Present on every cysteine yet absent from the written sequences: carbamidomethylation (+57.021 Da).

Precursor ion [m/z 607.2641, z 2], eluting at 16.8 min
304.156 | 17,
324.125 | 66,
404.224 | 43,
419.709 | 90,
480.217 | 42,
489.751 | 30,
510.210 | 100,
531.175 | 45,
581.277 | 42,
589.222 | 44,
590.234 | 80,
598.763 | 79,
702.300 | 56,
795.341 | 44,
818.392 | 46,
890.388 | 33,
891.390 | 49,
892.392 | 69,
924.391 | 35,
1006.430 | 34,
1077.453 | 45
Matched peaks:
m/z 890.388: y7
m/z 324.125: b3
m/z 510.210: b4
m/z 795.341: b7
m/z 924.391: b8
m/z 598.763: parent-NH3(2+)
Leading candidate: HADWVGEEDR, good, 90%
Chemical formula: C51H72N16O19
Theoretical neutral mass: 1212.5160 Da
Precursor mass error: -1.9 ppm
Intensity explained: 33%
Bonds covered: 4 of 9
Neutral mass: 1212.514 Da
Order taken from the database: H1-D3, V5-E7, D9-R10

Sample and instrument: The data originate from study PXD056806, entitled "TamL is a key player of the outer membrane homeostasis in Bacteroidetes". The sample was prepared from Flavobacterium johnsoniae. The sample: medium: CYE medium. Proteins were digested with trypsin. Run on timsTOF Pro.